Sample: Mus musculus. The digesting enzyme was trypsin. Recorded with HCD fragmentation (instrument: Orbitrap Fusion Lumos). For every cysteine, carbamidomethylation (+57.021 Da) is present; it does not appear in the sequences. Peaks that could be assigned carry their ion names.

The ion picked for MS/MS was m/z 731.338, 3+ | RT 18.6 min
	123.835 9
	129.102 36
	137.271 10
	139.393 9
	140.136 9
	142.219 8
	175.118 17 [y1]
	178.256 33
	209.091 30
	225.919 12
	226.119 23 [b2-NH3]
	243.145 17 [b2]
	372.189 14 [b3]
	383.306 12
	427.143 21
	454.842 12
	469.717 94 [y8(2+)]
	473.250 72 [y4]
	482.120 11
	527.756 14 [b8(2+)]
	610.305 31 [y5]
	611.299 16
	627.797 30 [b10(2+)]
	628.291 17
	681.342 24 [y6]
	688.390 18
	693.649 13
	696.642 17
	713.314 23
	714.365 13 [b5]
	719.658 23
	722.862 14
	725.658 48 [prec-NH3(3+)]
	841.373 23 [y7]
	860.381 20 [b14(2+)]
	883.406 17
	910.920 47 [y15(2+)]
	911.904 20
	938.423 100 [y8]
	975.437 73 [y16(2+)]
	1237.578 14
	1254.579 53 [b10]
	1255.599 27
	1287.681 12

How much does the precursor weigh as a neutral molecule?
It comes to 2190.992 Da, via (m/z − 1.00728) × 3.

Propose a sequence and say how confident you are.
NKEWRPQDAEPCAHPNSR
Assignment confidence: 0.99

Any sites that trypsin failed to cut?
Missed after K2; count 1.

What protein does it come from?
Phosphoenolpyruvate carboxykinase, cytosolic [GTP] (Pck1, Q9Z2V4), residues 388 to 405.